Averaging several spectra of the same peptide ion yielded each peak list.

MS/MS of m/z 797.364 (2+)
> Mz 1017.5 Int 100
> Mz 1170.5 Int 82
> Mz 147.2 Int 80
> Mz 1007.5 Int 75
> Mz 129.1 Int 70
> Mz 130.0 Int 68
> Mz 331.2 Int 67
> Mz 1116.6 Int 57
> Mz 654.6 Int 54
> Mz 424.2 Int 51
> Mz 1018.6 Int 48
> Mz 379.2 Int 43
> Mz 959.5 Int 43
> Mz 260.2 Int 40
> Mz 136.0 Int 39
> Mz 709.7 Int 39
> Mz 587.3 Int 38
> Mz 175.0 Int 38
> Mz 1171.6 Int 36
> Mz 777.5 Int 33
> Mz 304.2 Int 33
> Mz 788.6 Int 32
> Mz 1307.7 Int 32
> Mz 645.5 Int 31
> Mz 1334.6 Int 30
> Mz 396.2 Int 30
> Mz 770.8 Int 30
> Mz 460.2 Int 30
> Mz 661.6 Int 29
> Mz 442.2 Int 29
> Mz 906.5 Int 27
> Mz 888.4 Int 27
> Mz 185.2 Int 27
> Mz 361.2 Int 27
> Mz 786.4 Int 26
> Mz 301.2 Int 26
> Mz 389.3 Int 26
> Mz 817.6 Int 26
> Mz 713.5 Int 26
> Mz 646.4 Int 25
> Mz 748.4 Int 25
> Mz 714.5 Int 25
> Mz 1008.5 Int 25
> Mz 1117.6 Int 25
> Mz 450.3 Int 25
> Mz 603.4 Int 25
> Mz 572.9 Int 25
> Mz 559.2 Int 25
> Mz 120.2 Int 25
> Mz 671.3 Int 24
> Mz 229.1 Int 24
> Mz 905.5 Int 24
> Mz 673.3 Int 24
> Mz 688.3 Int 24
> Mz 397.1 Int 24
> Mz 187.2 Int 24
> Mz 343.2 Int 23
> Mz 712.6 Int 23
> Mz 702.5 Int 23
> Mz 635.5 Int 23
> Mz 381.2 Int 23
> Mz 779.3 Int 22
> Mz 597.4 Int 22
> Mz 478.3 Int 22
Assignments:
y1: 147.2
y2: 260.2
y7: 777.5
y8: 906.5
y9: 1007.5
y10: 1170.5
y11: 1307.7
y11^2: 654.6
b4: 424.2
b5: 587.3
b6: 688.3
b8: 888.4
b9: 959.5
b11^2: 603.4
b12: 1334.6
y1-H2O: 129.1
b6-NH3: 671.3
a4: 396.2
y3 or y7^2: 389.3
precursor-H2O^2: 788.6
immonium Y: 136.0
y9+i: 1008.5
y10+i: 1171.6
Best candidate: SAQHYTEAAMDEIK, 99%
PTMs: none
Elemental formula: C67H104N18O25S
Monoisotopic mass: 1592.7141 Da
Cleavages seen: 10 of 13

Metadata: Species sampled: Zea mays. The fragments were produced by HCD. Expect fragment mass errors of up to 0.5 m/z.